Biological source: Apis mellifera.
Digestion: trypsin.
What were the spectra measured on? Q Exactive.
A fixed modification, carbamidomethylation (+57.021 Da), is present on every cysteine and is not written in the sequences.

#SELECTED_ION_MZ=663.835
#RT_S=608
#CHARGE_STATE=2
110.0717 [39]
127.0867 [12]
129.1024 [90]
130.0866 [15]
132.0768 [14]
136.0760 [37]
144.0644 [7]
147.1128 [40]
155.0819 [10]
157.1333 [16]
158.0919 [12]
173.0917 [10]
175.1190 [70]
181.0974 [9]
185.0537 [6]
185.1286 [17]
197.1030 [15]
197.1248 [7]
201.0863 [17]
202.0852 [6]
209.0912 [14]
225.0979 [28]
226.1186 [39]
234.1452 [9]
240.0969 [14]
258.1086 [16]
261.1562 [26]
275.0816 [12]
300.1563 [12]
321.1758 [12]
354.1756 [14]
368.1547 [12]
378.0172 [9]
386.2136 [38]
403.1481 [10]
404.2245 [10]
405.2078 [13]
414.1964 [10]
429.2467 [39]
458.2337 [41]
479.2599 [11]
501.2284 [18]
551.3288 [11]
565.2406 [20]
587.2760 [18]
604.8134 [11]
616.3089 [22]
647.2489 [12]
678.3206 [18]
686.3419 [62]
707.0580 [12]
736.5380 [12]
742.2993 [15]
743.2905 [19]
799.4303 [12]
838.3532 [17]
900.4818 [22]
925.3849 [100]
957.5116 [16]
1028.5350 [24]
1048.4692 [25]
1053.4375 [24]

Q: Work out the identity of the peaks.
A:
| m/z | ion |
|---|---|
| 147.1128 | y1 |
| 234.1452 | y2 |
| 321.1758 | y3 |
| 458.2337 | y4 |
| 587.2760 | y5 |
| 686.3419 | y6 |
| 799.4303 | y7 |
| 185.1286 | b2 |
| 300.1563 | b3 |
| 414.1964 | b4 |
| 129.1024 | y1-H2O |
| 130.0866 | y1-NH3 |
| 157.1333 | a2 |
| 479.2599 | int(IVEH) |
| 110.0717 | Imm-H |

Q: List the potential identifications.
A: IADNNIVEHSSK (99%)

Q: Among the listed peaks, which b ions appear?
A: b2, b3 and b4.

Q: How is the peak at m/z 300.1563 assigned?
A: The signal at m/z 300.1563 is annotated b3: the first 3 residues (IAD), charge 1+.

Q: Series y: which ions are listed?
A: y1, y2, y3, y4, y5, y6 and y7.